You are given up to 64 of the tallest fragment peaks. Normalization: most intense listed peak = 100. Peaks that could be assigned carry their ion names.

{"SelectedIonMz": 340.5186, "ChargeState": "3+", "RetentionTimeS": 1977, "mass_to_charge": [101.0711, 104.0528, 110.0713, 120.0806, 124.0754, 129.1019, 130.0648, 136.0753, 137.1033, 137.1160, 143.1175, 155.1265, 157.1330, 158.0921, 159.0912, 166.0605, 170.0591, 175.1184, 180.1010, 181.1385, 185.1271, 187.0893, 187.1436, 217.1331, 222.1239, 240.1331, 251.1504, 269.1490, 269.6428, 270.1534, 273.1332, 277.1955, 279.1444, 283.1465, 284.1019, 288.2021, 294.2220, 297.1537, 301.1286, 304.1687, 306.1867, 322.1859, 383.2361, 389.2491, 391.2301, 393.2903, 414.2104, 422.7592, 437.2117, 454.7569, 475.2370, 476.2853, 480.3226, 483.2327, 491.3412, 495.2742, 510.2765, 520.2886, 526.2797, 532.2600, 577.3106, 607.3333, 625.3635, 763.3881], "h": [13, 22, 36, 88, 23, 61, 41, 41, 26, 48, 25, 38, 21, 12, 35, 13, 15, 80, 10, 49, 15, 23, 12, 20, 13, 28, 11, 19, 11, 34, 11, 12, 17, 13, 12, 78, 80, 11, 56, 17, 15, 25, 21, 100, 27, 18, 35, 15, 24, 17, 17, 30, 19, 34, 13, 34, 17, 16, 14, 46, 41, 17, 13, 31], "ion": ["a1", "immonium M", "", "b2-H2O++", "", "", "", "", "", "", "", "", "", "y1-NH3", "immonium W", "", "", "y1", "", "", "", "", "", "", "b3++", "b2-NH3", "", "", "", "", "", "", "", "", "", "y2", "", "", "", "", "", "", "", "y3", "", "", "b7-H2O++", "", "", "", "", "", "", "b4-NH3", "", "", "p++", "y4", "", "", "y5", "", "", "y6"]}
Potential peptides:
* QKWGMTIR, very high, 99%
Mods: none | Elemental formula: C45H74N14O11S | Calculated mass: 1018.5382 Da | Precursor error: -4.2 ppm | Intensity explained: 35% | From protein: Zinc finger protein 22 (ZNF22, P17026) | Location: 31-38 | Order not fixed by the main ion series: Q1-K2

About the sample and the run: The biological material was derived from Homo sapiens. Experimental condition: extract: whole proteome; method: triplex SILAC (light/medium/heavy), basic reversed-phase fractionation, Q Exactive; silac mix: light lenalidomide 1 uM, medium lenalidomide 10 uM, heavy DMSO; fraction: 06. The proteins underwent trypsin digestion. The data were collected using HCD fragmentation.